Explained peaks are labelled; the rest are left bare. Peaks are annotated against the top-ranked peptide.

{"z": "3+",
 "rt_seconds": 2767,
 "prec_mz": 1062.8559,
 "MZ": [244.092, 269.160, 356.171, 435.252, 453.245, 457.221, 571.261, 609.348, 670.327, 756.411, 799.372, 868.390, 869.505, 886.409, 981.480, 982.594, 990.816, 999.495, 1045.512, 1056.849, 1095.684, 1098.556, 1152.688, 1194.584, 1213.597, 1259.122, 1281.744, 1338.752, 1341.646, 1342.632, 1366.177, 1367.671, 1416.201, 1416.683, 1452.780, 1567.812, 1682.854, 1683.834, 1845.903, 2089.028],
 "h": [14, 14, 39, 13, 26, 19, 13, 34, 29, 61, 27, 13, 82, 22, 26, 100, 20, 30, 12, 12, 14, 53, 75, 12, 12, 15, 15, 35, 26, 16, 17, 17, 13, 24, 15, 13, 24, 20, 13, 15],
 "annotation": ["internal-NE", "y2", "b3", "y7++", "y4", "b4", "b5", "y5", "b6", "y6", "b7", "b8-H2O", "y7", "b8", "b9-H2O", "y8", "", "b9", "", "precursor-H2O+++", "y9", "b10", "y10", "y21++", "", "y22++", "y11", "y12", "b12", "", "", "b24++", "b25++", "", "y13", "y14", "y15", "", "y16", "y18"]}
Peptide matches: {"FAHTNVESLVNEYDDNGEGIILFRPSHL": "99%"}
Mods: none
Elemental formula: C142H212N38O46
Theoretical neutral mass: 3185.5418 Da
Species: Homo sapiens
Neutral mass: 3185.546 Da
Residues whose order the peaks leave open: F1-H3, N11-E12, H27-L28

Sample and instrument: Sample: Homo sapiens. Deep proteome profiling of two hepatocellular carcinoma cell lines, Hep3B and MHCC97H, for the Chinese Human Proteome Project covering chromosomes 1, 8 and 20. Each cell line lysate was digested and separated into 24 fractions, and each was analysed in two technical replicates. Sample conditions: run type: fraction series; strain: Hep3B; material: cells; health: hepatocellular carcinoma; method: Q Exactive, data-dependent LC-MS/MS; fraction: fraction 10. Tandem mass spectra were obtained by HCD.